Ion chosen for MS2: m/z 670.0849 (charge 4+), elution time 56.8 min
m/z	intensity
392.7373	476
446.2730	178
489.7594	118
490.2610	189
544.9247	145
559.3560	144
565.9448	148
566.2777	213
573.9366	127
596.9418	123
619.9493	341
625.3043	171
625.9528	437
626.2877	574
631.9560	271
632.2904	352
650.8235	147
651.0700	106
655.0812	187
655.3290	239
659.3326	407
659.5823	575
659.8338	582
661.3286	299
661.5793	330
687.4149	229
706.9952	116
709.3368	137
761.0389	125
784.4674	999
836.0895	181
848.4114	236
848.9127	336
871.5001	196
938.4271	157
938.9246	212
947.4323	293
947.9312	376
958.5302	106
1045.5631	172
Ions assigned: -
Leading candidate: unassigned
Measured neutral mass: 2676.310 Da

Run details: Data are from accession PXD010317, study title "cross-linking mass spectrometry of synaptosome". The origin of the sample is Mus musculus. Sample conditions: run type: fraction series; strain: C57BL/6; material: hippocampus; extract: synaptosome fraction; treatment: DSSO cross-linking; fraction: SCX fraction 17. Enzymatic digestion was performed using trypsin. Instrument used: LTQ Orbitrap Elite. Fragmentation used: CID.